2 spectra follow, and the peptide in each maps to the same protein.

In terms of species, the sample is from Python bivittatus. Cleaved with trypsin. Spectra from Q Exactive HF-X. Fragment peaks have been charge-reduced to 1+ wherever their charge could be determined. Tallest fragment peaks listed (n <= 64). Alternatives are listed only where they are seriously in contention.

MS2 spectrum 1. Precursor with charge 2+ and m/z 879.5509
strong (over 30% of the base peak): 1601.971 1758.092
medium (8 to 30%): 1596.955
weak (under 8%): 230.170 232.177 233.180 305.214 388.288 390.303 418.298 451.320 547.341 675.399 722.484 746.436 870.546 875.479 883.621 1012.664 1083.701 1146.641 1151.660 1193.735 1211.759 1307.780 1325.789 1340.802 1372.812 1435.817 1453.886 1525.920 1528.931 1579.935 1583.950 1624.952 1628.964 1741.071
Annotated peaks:
- cleaved tag, 305.214
- a1, 390.303
- b1, 418.298
- y1, 451.320
- b2, 547.341
- b3, 675.399
- b4, 746.436
- parent-H2O²⁺, 870.546
- b5, 875.479
- y2, 883.621
- y3, 1012.664
- y4, 1083.701
- y5, 1211.759
- b6, 1307.780
- y6, 1340.802
- parent, 1758.092
Proposed sequence: (tmtpro)-LEQAEK(tmtpro)K(tmtpro) (prob. 99%)

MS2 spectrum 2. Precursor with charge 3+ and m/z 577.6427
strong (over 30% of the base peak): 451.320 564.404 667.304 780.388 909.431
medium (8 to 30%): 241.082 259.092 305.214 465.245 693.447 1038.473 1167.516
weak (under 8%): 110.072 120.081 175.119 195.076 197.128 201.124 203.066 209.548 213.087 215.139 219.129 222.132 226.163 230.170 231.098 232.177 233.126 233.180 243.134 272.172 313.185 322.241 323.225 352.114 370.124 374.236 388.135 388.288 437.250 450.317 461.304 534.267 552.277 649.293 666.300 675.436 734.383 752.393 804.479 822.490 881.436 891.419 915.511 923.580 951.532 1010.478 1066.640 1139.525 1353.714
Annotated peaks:
- int. SD, 203.066
- int. LE-CO, 215.139
- y1²⁺, 226.163
- int. EE-CO, 231.098
- int. EE-H2O, 241.082
- int. LE, 243.134
- int. EE, 259.092
- cleaved tag, 305.214
- int. EEE-H2O, 370.124
- int. EEE, 388.135
- a1, 437.250
- y1, 451.320
- b1, 465.245
- b2-H2O, 534.267
- b2, 552.277
- y2, 564.404
- b3-H2O, 649.293
- b3, 667.304
- y3-H2O, 675.436
- y3, 693.447
- a4, 752.393
- b4, 780.388
- y4-H2O, 804.479
- y4, 822.490
- a5, 881.436
- b5-H2O, 891.419
- b5, 909.431
- y5, 951.532
- a6, 1010.478
- b6, 1038.473
- a7, 1139.525
- b7, 1167.516
Proposed sequence: (tmtpro)-C(cam)SDLEEELK(tmtpro) (prob. 99%)

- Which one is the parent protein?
  Tropomyosin alpha-1 chain isoform X1 (LOC103049418, A0A9F2R1H3).

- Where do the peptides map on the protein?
  LEQAEKK (71-77), CSDLEEELK (190-198).

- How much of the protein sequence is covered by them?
  Of the 284 residues in the protein, the peptides cover 16, or 6%.